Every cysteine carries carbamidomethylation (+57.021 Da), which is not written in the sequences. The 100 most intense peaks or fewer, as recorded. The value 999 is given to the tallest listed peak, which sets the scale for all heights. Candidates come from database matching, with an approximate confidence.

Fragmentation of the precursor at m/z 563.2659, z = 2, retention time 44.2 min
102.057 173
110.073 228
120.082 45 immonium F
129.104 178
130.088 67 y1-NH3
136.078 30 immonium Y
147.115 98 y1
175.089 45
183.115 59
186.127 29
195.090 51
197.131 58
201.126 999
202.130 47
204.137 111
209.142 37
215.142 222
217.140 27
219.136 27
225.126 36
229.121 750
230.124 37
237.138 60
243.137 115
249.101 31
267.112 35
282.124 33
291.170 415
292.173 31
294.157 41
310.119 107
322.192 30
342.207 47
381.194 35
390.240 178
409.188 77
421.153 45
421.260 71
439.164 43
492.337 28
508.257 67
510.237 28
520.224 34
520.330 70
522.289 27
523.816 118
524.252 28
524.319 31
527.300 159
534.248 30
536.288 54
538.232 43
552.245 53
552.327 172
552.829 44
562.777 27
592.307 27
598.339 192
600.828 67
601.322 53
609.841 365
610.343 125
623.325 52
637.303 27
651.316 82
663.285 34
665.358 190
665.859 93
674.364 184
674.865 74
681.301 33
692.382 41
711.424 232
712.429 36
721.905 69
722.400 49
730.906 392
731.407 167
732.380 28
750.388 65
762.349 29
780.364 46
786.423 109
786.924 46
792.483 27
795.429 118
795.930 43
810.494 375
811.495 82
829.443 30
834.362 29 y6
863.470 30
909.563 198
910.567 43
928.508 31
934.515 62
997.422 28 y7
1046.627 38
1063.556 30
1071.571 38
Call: KYMMDYFK
Confidence: 90%
Close rivals: none
Calculated mass: 1124.5035 Da; Error: +12.2 ppm; Matched intensity: 3%; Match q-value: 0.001; Observed mass: 1124.517 Da; Residues the ladder does not order: M3-F7

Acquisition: The proteins were cleaved with trypsin. Instrument used: Q Exactive HF-X. Fragmentation used: HCD.